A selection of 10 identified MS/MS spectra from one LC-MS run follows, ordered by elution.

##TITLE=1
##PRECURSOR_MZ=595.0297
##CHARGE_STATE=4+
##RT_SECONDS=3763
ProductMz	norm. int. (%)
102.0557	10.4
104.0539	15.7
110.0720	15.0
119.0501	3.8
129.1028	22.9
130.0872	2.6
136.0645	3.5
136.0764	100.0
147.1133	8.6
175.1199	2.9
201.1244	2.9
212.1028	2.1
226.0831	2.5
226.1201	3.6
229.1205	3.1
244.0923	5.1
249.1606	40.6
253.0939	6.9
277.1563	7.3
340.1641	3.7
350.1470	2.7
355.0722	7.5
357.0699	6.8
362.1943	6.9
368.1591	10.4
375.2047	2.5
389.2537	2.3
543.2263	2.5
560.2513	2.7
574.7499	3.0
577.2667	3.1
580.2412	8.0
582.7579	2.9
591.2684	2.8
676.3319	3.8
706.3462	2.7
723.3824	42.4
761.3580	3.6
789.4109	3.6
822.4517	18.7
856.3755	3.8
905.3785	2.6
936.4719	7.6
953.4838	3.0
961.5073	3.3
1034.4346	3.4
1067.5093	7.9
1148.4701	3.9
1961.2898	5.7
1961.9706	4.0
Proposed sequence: YLTEHPDPNNENMVGYNNKK
P(correct): 90%
Alternatives: n/a
Modified residues: none; Observed mass: 2376.090 Da; Order not shown by the fragments: Y1-L2, T3-D7, P8-N10, E11-N12, G15-N17, N18-K19
Peak identities:
imm(E) 102.0557
imm(M) 104.0539
imm(H) 110.0720
y1-H2O 129.1028
y1-NH3 130.0872
imm(Y) 136.0764
y1 147.1133
int PN 212.1028
int NE-H2O 226.0831
int NE 244.0923
a2 249.1606
b2 277.1563
int HPD 350.1470
y6++ 362.1943
int TEH 368.1591
y3 389.2537
b10-NH3++ 582.7579
b10++ 591.2684
y6-NH3 706.3462
y6 723.3824
y13++ 761.3580
y7 822.4517
b7 856.3755
y8-NH3 936.4719
y8 953.4838

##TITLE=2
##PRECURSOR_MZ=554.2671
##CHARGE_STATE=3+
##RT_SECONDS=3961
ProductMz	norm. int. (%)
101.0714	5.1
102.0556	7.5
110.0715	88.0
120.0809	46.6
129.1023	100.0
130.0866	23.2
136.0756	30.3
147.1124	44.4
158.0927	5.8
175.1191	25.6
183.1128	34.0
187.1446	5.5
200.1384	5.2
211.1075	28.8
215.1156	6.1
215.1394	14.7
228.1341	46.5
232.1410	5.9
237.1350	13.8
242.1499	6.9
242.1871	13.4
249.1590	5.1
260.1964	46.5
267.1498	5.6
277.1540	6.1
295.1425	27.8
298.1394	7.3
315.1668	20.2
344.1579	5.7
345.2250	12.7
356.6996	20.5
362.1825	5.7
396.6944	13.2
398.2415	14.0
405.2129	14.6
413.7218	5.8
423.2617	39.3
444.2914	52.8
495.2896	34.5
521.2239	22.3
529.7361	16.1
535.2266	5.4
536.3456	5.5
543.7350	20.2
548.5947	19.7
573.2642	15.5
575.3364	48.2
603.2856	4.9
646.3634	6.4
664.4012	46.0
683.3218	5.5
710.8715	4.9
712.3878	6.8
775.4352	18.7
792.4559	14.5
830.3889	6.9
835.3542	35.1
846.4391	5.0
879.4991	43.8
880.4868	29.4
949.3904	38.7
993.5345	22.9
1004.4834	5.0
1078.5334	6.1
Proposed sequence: SREEAFDNHMVIGR
P(correct): 99%
Alternatives: n/a
Modified residues: none; Observed mass: 1659.779 Da; Order not shown by the fragments: S1-A5, F6-D7
Peak identities:
imm(E) 102.0556
imm(H) 110.0715
imm(F) 120.0809
y1-NH3 158.0927
y1 175.1191
y2-NH3 215.1156
y2 232.1410
y3 345.2250
y6++ 356.6996
y7-NH3++ 405.2129
y7++ 413.7218
y4 444.2914
b9-NH3++ 535.2266
b9++ 543.7350
precursor-NH3+++ 548.5947
b5 573.2642
y5 575.3364
y6 712.3878
b7 835.3542

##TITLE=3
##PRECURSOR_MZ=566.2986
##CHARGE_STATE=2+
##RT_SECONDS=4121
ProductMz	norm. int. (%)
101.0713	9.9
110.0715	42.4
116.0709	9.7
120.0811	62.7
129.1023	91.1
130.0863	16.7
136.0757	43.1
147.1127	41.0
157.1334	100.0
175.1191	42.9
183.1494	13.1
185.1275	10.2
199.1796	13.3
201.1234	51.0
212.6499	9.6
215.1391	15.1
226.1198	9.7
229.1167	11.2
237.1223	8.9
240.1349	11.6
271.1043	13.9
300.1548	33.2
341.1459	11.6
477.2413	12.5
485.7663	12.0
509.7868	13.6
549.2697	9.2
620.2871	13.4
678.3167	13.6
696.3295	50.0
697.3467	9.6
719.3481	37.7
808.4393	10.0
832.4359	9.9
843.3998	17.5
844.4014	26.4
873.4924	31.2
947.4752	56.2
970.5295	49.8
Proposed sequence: AIDLVDESAAK
P(correct): 99%
Alternatives: n/a
Modified residues: none; Observed mass: 1130.583 Da; Order not shown by the fragments: A1-I2, D6-S8
Peak identities:
y1-H2O 129.1023
y1-NH3 130.0863
y1 147.1127
a2 157.1334
b2 185.1275
y2-NH3 201.1234
b3 300.1548
y6 620.2871
y7 719.3481
y8 832.4359
b8 843.3998
y9 947.4752

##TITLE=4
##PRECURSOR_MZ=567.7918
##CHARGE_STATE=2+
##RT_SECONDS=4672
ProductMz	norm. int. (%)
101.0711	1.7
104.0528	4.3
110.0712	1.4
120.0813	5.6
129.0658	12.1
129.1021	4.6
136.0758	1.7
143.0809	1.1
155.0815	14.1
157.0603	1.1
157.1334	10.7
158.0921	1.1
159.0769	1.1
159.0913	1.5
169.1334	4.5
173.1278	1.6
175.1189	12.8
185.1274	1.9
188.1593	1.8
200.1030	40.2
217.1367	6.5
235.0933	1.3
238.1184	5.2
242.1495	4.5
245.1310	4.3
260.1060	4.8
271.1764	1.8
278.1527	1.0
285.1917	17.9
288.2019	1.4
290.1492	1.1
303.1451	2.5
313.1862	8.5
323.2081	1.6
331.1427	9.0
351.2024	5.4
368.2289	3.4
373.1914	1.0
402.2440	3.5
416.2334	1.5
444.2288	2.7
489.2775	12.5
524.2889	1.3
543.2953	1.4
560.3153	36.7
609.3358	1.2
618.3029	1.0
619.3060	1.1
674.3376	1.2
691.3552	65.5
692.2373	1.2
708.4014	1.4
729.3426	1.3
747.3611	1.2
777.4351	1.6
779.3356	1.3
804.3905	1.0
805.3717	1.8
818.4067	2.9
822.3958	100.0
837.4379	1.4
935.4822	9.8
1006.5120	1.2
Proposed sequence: AGAIMMASNIR
P(correct): 99%
Alternatives: n/a
Modified residues: none; Observed mass: 1133.569 Da; Order not shown by the fragments: A1-G2
Peak identities:
a2 101.0711
imm(M) 104.0528
b2 129.0658
int AI-CO 157.1334
y1-NH3 158.0921
int AS 159.0769
y1 175.1189
int AI 185.1274
b3 200.1030
int IM-CO 217.1367
int GAI 242.1495
int IM 245.1310
y2-NH3 271.1764
a4 285.1917
y2 288.2019
b4 313.1862
int GAIM 373.1914
y3 402.2440
a5 416.2334
b5 444.2288
y4 489.2775
y5 560.3153
y6 691.3552
y7-H2O 804.3905
y7-NH3 805.3717
y7 822.3958
y8 935.4822
y9 1006.5120

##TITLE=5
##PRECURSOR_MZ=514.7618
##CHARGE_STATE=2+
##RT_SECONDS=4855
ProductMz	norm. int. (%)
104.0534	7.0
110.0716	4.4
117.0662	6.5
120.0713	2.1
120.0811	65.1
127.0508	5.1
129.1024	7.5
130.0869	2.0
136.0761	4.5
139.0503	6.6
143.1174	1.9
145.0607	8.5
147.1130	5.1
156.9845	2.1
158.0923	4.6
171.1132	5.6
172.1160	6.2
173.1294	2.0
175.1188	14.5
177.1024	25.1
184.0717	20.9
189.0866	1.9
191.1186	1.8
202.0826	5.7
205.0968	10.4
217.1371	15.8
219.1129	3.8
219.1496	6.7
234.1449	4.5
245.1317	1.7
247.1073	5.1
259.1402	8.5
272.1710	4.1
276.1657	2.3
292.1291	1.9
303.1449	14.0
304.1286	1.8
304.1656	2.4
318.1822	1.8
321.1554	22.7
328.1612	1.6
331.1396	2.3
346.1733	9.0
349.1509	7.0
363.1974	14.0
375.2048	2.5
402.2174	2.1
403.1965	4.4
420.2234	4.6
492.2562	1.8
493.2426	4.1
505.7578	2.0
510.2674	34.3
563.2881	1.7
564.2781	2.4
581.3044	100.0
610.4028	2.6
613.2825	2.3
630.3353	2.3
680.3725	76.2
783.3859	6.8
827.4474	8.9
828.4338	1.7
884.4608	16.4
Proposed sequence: GSGFVAFSTR
P(correct): 99%
Alternatives: n/a
Modified residues: none; Observed mass: 1027.509 Da; Order not shown by the fragments: G1-S2
Peak identities:
a2 117.0662
imm(F) 120.0811
b2-H2O 127.0508
int VA-CO 143.1174
b2 145.0607
y1-NH3 158.0923
int VA 171.1132
y1 175.1188
int GF-CO 177.1024
b3-H2O 184.0717
int ST 189.0866
int AF-CO 191.1186
b3 202.0826
int GF 205.0968
int AF 219.1129
y2-NH3 259.1402
y2 276.1657
int SGF 292.1291
int GFV 304.1656
int FVA 318.1822
a4 321.1554
b4-H2O 331.1396
y3-NH3 346.1733
b4 349.1509
y3 363.1974
int GFVA 375.2048
y4-H2O 492.2562
y4-NH3 493.2426
precursor-H2O++ 505.7578
y4 510.2674
y5-H2O 563.2881
y5-NH3 564.2781
y5 581.3044
y6 680.3725
y7 827.4474
y8 884.4608

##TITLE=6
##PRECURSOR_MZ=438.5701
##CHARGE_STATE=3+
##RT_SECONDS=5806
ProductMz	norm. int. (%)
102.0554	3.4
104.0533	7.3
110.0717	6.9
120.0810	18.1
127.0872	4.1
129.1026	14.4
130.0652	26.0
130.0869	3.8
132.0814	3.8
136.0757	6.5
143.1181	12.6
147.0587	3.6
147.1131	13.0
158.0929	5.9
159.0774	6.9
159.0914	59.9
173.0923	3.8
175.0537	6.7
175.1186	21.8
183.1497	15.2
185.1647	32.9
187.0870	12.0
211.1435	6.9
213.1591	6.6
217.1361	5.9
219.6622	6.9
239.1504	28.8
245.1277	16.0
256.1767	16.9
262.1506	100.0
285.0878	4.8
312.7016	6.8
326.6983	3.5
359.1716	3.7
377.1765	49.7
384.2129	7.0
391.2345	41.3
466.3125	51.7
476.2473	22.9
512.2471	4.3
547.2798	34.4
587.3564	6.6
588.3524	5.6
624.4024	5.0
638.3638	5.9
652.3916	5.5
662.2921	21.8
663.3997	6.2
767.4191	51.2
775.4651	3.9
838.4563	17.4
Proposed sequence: VRPIWDAVDSR
P(correct): 99%
Alternatives: n/a
Modified residues: none; Observed mass: 1312.688 Da; Order not shown by the fragments: V1-R2, P3-I4
Peak identities:
y1-NH3 158.0929
imm(W) 159.0914
y1 175.1186
int PI-CO 183.1497
int PI 211.1435
b2-NH3 239.1504
b2 256.1767
y2 262.1506
b5++ 326.6983
y3 377.1765
b6++ 384.2129
b4 466.3125
y4 476.2473
int PIWD 512.2471
y5 547.2798
b5 652.3916
b6 767.4191
b7 838.4563

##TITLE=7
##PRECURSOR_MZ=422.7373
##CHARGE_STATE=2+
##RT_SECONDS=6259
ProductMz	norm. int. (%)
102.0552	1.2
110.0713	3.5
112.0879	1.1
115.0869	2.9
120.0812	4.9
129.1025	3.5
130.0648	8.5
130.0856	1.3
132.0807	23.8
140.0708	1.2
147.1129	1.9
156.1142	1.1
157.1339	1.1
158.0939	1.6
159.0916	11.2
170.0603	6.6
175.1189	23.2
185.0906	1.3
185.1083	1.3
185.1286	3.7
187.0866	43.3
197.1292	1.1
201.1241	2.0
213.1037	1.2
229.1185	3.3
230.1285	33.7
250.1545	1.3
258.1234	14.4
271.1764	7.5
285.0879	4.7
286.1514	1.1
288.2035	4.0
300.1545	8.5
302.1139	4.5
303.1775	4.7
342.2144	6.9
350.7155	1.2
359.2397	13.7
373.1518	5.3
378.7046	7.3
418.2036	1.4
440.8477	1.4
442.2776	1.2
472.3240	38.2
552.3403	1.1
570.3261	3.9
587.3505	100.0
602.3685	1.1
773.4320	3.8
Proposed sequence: AWDIALR
P(correct): 99%
Alternatives: n/a
Modified residues: none; Observed mass: 843.460 Da; Order not shown by the fragments: none
Peak identities:
imm(R-NH3) 112.0879
int IA-CO 157.1339
y1-NH3 158.0939
imm(W) 159.0916
y1 175.1189
int IA 185.1286
int DI-CO 201.1241
int DI 229.1185
a2 230.1285
b2 258.1234
y2-NH3 271.1764
y2 288.2035
int DIA 300.1545
int WD 302.1139
y3-NH3 342.2144
y3 359.2397
b3 373.1518
y6-NH3++ 378.7046
y4 472.3240
y5-NH3 570.3261
y5 587.3505
y6 773.4320

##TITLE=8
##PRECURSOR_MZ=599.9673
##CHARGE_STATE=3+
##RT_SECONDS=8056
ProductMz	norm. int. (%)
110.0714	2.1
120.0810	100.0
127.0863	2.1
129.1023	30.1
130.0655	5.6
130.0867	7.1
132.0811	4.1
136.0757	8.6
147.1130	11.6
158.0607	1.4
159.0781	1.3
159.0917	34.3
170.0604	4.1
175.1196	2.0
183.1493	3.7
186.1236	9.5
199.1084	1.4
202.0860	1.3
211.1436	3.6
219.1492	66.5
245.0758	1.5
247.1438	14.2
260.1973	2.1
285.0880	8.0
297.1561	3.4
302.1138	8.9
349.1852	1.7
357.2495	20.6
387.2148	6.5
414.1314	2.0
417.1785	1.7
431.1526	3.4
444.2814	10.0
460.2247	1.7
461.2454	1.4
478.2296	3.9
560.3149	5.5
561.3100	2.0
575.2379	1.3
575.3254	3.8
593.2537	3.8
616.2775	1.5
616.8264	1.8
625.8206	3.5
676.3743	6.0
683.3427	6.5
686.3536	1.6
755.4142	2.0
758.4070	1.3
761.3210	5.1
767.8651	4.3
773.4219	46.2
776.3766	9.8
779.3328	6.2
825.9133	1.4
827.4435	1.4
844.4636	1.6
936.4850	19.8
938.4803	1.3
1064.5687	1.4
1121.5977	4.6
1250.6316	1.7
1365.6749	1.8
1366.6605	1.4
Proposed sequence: FVWDEGKYPTMSPLK
P(correct): 99%
Alternatives: n/a
Modified residues: none; Observed mass: 1796.880 Da; Order not shown by the fragments: none
Peak identities:
imm(F) 120.0810
y1-H2O 129.1023
y1-NH3 130.0867
imm(Y) 136.0757
y1 147.1130
imm(W) 159.0917
int PL-CO 183.1493
int GK 186.1236
int PT 199.1084
int PL 211.1436
a2 219.1492
int DE 245.0758
b2 247.1438
y2 260.1973
int WD 302.1138
int GKY 349.1852
y3 357.2495
y7++ 387.2148
int PTMS 417.1785
int WDE 431.1526
y4 444.2814
y8-NH3++ 460.2247
int EGKY 478.2296
y10++ 561.3100
y5 575.3254
y11-H2O++ 616.8264
y11++ 625.8206
y6 676.3743
y12++ 683.3427
y7-H2O 755.4142
y13-NH3++ 767.8651
y7 773.4219
y13++ 776.3766
y14++ 825.9133
y8 936.4850
y9 1064.5687
y10 1121.5977
y11 1250.6316
y12 1365.6749

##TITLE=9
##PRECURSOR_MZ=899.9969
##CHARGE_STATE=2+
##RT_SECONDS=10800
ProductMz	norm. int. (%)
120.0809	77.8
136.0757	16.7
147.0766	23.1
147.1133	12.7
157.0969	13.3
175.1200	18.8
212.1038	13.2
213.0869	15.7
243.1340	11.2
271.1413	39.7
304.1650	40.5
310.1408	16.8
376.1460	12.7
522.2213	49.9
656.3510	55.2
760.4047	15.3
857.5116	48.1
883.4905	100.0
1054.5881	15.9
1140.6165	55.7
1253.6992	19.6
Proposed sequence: VGFLEISGLLNPHFQK
P(correct): 90%
Alternatives: n/a
Modified residues: none; Observed mass: 1797.979 Da; Order not shown by the fragments: V1-G2, L4-E5, S7-N11, P12-Q15
Peak identities:
imm(F) 120.0809
y1 147.1133
b2 157.0969
int NP 212.1038
int LE 243.1340
b3 304.1650
y5 656.3510
y10 1140.6165
y11 1253.6992

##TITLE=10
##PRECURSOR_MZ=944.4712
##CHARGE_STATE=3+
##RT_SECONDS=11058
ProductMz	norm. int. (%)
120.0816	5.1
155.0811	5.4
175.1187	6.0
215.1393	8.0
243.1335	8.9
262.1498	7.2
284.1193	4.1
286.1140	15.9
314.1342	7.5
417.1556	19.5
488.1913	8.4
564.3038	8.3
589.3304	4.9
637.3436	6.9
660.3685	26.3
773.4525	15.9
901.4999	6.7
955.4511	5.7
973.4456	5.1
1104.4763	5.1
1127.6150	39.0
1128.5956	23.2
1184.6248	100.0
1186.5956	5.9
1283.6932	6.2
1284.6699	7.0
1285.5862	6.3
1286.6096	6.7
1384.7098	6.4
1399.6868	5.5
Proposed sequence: LESETGENLMLTETVGPEQIAEVVSR
P(correct): 90%
Alternatives: n/a
Modified residues: none; Observed mass: 2830.392 Da; Order not shown by the fragments: L1-E2, S3-L9, L11-T14, P17-E18, E22-V24
Peak identities:
int GP 155.0811
y1 175.1187
a2 215.1393
b2 243.1335
y2 262.1498
y10++ 564.3038
y5 589.3304
y6 660.3685
y7 773.4525
y8 901.4999
b9-H2O 955.4511
b9 973.4456
b10 1104.4763
y10 1127.6150
y11 1184.6248
y12 1283.6932
y24-NH3++ 1286.6096

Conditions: The digest was prepared with trypsin. The instrument was Q Exactive.